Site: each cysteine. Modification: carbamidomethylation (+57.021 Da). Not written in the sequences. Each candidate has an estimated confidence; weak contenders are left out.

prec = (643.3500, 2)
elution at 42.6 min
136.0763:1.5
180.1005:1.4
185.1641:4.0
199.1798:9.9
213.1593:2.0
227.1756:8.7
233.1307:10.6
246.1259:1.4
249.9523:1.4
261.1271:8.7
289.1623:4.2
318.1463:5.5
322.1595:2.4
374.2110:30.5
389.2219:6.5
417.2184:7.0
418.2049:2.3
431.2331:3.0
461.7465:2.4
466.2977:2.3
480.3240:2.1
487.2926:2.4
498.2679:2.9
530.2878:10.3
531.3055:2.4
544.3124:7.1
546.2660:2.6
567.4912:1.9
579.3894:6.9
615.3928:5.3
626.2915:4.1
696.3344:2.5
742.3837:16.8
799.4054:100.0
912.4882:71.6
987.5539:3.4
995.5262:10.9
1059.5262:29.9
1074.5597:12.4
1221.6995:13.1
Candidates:
1. LLM[Oxidation]IGVPQENR (almost certain)
Modifications: oxidation on M3
Theoretical neutral mass: 1284.6860 Da
Precursor mass error: -0.4 ppm
Explained intensity: 81%
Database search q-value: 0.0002
Measured neutral mass: 1284.685 Da
Peaks accounted for:
a2	199.1798
b2	227.1756
internal-LM[Oxidation]-CO	233.1307
internal-LM[Oxidation]	261.1271
y2	289.1623
internal-M[Oxidation]IG	318.1463
y5²⁺	322.1595
b3	374.2110
internal-M[Oxidation]IGV	417.2184
y3	418.2049
internal-LM[Oxidation]IG	431.2331
b4	487.2926
b5	544.3124
y4	546.2660
b6-CH4SO	579.3894
y5-NH3	626.2915
y6	742.3837
y7	799.4054
y8	912.4882
y9-CH4SO	995.5262
y9	1059.5262

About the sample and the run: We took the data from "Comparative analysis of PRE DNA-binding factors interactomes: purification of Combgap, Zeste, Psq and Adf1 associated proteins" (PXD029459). The sample derives from Drosophila melanogaster. The sample: strain: S2 cells; material: nuclear extract; extract: immunoprecipitation eluate. The proteins underwent trypsin digestion. Instrument | Orbitrap Fusion Lumos.